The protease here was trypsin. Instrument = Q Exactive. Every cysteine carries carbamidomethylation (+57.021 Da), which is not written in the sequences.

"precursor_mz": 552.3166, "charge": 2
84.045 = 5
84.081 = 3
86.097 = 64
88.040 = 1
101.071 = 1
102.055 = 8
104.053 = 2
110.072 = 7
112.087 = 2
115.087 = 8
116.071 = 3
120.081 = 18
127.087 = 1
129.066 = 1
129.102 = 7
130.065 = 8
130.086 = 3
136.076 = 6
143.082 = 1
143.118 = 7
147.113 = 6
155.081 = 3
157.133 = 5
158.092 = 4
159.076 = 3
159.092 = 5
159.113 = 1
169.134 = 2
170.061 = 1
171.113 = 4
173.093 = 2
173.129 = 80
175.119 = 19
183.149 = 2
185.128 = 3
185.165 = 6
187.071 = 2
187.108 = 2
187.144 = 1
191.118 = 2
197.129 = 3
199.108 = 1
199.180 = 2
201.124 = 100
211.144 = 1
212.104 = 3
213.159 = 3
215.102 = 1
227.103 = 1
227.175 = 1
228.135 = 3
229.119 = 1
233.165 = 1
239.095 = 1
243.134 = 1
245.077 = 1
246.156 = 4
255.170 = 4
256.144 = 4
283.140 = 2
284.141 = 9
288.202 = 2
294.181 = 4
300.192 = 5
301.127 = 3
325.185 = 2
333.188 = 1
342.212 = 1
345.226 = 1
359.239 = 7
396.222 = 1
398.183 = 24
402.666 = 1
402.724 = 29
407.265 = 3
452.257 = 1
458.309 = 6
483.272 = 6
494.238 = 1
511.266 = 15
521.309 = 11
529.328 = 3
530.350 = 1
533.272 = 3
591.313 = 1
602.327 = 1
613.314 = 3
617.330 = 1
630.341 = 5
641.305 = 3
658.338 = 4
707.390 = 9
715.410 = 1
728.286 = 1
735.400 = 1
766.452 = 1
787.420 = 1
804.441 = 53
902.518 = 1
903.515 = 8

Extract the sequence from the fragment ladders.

Precursor m/z 552.3166 at 2+ works out to 1102.619 Da neutral mass.

y-ion ladder, read starting at the C-terminus, from H2O plus a proton (19.018):
y1 147.113: +128.095 = K
y2 294.181: +147.068 = F
y3 407.265: +113.084 = L/I
y4 521.309: +114.044 = N
y5 707.390: +186.081 = W
y6 804.441: +97.051 = P
y7 903.515: +99.074 = V
Mass difference, last y ion to MH+: 200.11 = perhaps L/I + S, or T + V (order unknown)

Stepping through the b ions from the N-terminus, beginning from a proton (1.007):
b2 201.124: +200.117 = perhaps L/I + S, or T + V (order unknown)
b3 300.192: +99.068 = V

Result: {200.117}VPWNLFK, incomplete where a mass is shown. Read L as L or I.

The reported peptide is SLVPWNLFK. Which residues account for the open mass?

200.117 = SL (calculated 200.116)
Its calculated mass is 1102.618 Da, and the precursor gives 1102.619.

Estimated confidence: 0.99
Matched peaks: 84.081: imm K-NH3, 86.097: imm L/I, 120.081: imm F, 129.102: y1-H2O, 130.086: y1-NH3, 147.113: y1, 159.092: imm W, 169.134: int. VP-CO, 173.129: a2, 185.165: int. LV-CO, 197.129: int. VP, 201.124: b2, 213.159: int. LV, 228.135: int. NL, 256.144: int. PW-CO, 284.141: int. PW, 294.181: y2, 300.192: b3, 301.127: int. WN, 398.183: int. PWN, 402.724: y6^2, 407.265: y3, 452.257: y7^2, 511.266: int. PWNL, 521.309: y4, 658.338: int. PWNLF, 707.390: y5, 787.420: y6-NH3, 804.441: y6, 903.515: y7